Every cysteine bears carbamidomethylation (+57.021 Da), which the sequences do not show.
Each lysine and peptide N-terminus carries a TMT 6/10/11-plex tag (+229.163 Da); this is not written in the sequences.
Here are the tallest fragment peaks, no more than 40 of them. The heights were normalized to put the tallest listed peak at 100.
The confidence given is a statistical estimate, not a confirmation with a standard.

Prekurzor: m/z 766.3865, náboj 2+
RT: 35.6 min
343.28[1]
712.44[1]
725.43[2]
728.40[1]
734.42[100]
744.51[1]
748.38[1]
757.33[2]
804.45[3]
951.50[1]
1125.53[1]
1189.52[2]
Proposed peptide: LSSSAEFTGM[+15.9949]TR
Match probability: 0.90
Modified residues: oxidation on M10
Chemical formula: C61[13C]4H107N16[15N]O23S
Calculated mass: 1530.7551 Da
Precursor mass error: +2.2 ppm
Explained intensity: 5%
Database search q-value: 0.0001
Protein: Leucine--tRNA ligase, mitochondrial (LARS2, Q15031)
Location: 408-419
Order not shown by the fragments: S2-E6, T8-R12
Peak labels: 343.28 -> b1 | 804.45 -> b6 | 951.50 -> b7

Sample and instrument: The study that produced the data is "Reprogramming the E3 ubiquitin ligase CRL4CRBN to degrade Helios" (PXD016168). Sample source (organism): Homo sapiens. The proteins had been digested by trypsin. Instrument: Orbitrap Fusion Lumos (fragmentation by CID). MS2 resolution: low (0.5 m/z tolerance).